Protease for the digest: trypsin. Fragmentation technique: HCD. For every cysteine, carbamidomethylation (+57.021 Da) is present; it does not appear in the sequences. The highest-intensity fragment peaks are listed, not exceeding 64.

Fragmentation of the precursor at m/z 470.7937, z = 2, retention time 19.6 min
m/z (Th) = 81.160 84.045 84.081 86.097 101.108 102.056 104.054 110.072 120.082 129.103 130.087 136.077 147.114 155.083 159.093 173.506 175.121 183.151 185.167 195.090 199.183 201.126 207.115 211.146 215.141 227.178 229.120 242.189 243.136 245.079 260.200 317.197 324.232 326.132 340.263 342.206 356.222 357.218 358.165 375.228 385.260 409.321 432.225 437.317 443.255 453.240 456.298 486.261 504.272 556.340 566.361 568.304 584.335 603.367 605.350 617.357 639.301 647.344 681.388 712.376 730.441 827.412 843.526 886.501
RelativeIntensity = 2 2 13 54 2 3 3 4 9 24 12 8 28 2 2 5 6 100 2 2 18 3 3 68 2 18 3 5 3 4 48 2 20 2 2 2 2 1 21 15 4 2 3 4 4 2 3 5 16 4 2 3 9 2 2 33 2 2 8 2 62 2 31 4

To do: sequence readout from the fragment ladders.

From precursor m/z 470.7937 and charge 2+, the neutral mass comes to 939.573 Da.

y series, C-terminal residue first, counted from water plus a proton (19.018):
y1 147.114: +128.096 = K
y2 260.200: +113.086 = L/I
y3 375.228: +115.028 = D
y4 504.272: +129.044 = E
y5 617.357: +113.085 = L/I
y6 730.441: +113.084 = L/I
y7 843.526: +113.085 = L/I
Gap between the last y ion and the whole peptide (MH+): 97.05 = P

b series, reading in from the N-terminus, initial value a proton (1.007):
b2 211.146: +210.139 = a gap that may be L/I + P (this step gives no order)
b3 324.232: +113.086 = L/I
b4 437.317: +113.085 = L/I
b5 566.361: +129.044 = E
b6 681.388: +115.027 = D
Step from the last b ion to MH+ less water: 241.18 = a gap that may be K + L/I (this step gives no order)

The peptide PLIIEDLK is the match, with a theoretical mass of 939.564 Da. The ladders do not distinguish L from I.

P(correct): 99%
Interpreted peaks: imm E-H2O (84.045) | imm K-NH3 (84.081) | imm L/I (86.097) | imm K (101.108) | imm E (102.056) | y1-H2O (129.103) | y1-NH3 (130.087) | y1 (147.114) | a2 (183.151) | internal LI-CO (199.183) | internal DL-CO (201.126) | b2 (211.146) | internal IE-CO (215.141) | internal LI (227.178) | internal DL (229.120) | y2-H2O (242.189) | internal IE (243.136) | internal ED (245.079) | y2 (260.200) | b3 (324.232) | internal LII (340.263) | internal IIE (356.222) | y3-H2O (357.218) | internal IED (358.165) | y3 (375.228) | a4 (409.321) | b4 (437.317) | y4-H2O (486.261) | y4 (504.272) | b5 (566.361) | y5 (617.357) | b6 (681.388) | y6 (730.441) | y7 (843.526)